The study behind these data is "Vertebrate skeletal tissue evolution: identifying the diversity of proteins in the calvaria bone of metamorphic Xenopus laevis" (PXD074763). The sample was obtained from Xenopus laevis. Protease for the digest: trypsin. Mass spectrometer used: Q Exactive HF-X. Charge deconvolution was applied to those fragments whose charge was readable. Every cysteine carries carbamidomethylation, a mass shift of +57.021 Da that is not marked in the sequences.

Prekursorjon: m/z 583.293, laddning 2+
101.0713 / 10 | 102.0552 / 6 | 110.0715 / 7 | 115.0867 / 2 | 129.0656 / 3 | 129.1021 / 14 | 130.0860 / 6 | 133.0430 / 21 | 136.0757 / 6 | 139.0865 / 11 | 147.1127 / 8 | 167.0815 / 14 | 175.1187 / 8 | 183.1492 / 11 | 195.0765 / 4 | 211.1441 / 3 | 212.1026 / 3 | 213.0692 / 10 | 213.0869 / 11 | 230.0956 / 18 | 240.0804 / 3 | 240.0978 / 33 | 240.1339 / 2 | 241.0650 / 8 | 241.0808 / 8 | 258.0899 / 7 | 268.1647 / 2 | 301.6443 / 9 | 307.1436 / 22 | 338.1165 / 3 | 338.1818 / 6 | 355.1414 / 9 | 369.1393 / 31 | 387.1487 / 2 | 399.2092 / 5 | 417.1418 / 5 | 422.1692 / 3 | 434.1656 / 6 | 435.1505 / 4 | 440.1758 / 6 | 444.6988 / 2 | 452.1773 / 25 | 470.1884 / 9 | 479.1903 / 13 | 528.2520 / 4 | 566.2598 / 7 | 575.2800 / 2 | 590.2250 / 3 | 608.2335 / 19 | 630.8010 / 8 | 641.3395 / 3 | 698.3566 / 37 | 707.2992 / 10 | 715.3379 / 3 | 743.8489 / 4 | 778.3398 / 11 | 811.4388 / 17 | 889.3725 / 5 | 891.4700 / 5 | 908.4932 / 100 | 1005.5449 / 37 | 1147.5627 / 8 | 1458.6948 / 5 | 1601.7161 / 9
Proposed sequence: CPPIGLESHR - very strong, 99%
Modifications: only the fixed ones | Calculated monoisotopic mass: 1164.5710 Da | Explained intensity: 44% | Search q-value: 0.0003 | Precursor neutral mass: 1164.571 Da | Residues the ladder does not order: S8-H9
Peak assignments:
y1	175.1187
y3	399.2092
y4	528.2520
y5	641.3395
y6	698.3566
y7	811.4388
y8	908.4932
y9	1005.5449
b2	258.0899
b3	355.1414
y8-NH3	891.4700
b2-H2O	240.0804
a1	133.0430
a2	230.0956
int(PI-CO)	183.1492
int(PI)	211.1441
int(PIG)	268.1647
immonium E	102.0552
immonium H	110.0715